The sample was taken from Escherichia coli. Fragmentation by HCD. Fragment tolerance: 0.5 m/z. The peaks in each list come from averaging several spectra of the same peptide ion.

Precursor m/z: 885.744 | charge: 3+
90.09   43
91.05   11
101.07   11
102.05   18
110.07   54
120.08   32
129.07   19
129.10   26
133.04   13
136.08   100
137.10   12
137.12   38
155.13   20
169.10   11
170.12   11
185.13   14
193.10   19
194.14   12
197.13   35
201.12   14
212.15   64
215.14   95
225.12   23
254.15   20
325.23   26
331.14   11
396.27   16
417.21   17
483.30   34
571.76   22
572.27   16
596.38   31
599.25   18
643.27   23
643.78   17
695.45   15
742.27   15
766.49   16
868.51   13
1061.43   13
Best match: EIGYVHS(cam)DM(cam)GFDANSC(cam)AVLSAIGK, 30% or EIGYVH(cam)S(cam)DMGFDANSC(cam)AVLSAIGK, 20% or none of these, 50%
The fragments leave the site open.
Ions assigned (top candidate): a(1)+ = 102.05, Imm-H = 110.07, Imm-F = 120.08, y(1)-H2O+ = 129.10, Imm-Y = 136.08, a(2)+ = 215.14, b(2)-H2O+ = 225.12